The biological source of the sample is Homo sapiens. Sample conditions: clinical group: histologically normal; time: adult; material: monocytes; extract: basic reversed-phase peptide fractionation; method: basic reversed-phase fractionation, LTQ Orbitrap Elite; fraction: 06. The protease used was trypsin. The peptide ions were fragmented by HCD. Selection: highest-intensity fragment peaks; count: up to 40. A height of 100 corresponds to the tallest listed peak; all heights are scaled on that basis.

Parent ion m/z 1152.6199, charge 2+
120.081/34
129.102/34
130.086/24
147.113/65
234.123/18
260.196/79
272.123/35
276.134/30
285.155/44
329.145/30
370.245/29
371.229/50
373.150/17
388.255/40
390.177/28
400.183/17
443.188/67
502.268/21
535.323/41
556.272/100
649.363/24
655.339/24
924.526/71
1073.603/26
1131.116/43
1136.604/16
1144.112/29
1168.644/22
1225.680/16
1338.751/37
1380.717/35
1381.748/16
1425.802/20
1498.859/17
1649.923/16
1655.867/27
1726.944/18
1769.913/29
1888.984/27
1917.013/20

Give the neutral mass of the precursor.
By the relation M = (m/z − 1.00728) × 2, M is 2303.225 Da.

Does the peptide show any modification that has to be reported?
Yes, modified as follows: carbamylation on the N-terminus.

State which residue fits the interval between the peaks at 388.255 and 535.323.
The difference is 147.068, which corresponds to phenylalanine (F), residue mass 147.068.

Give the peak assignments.
147.113,y1+
260.196,y2+
388.255,y3+
535.323,y4+
649.363,y5+
1380.717,y12+
1073.603,y19++
272.123,b2+
329.145,b3+
443.188,b4+
556.272,b5+
655.339,b6+
924.526,b8+
1168.644,b10+
1338.751,b12+
1655.867,b15+
1769.913,b16+
129.102,y1-H2O+
130.086,y1-NH3+
370.245,y3-H2O+
371.229,y3-NH3+
1144.112,p-NH3++
276.134,FQ internal
285.155,LGN internal
390.177,NFQ internal
502.268,PFGLS internal
120.081,imm(F)

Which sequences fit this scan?
- (+43.01)-DLGNLVLRPFGLSTENFQIK (confident, 99%)

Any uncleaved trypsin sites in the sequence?
No, none.

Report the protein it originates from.
Tetratricopeptide repeat protein 1 (TTC1, Q99614), residues 253 to 272.

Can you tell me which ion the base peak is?
At m/z 556.272: b5+, corresponding to the first 5 residues (DLGNL), charge 1+.